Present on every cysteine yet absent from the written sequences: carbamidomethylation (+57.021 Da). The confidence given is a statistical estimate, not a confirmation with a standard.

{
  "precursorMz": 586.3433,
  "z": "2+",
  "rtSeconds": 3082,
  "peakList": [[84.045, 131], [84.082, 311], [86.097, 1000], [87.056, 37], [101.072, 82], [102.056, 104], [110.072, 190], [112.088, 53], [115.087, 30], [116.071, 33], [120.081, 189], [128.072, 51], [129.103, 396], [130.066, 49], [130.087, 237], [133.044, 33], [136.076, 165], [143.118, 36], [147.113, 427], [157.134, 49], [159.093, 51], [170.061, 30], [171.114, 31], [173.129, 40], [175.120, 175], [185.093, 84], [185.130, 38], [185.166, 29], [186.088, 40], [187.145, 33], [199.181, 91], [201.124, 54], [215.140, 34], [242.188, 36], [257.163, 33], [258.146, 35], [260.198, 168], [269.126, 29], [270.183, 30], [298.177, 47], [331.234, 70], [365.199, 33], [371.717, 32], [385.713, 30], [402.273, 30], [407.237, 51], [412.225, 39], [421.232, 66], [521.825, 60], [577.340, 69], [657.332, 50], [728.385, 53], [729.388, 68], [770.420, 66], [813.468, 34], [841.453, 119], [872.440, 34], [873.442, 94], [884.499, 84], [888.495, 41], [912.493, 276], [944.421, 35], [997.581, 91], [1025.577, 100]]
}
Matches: {"ERNGLSLAALK": "high, 99%"}
PTMs: none
Formula: C50H90N16O16
Calculated mass: 1170.6721 Da
Mass error: -0.0 ppm
Protein: Histone H1.5 (H1-5, P16401)
Location: 56-66
Measured neutral mass: 1170.672 Da
Residues whose order the peaks leave open: R2-S6
Peak identities:
84.045  imm E-H2O
84.082  imm K-NH3
86.097  imm L/I
87.056  imm N
102.056  a1
112.088  imm R-NH3
129.103  y1-H2O
130.087  y1-NH3
143.118  int. GL-CO
147.113  y1
157.134  int. LA-CO
171.114  int. GL
173.129  int. LS-CO
185.130  int. LA
201.124  int. LS
242.188  y2-H2O
258.146  int. GLS
260.198  y2
269.126  b2-NH3
331.234  y3
385.713  b7^2
402.273  y4
412.225  b8-H2O^2
421.232  b8^2
521.825  y10^2
577.340  precursor-H2O^2
657.332  b6
770.420  b7
841.453  b8
884.499  a9
912.493  b9
997.581  a10
1025.577  b10

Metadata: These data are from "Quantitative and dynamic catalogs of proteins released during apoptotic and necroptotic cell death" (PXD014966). Sample: Homo sapiens. Recorded for this sample: time: 7 h; method: label-free. For digestion, trypsin was used. The spectra were recorded with HCD fragmentation.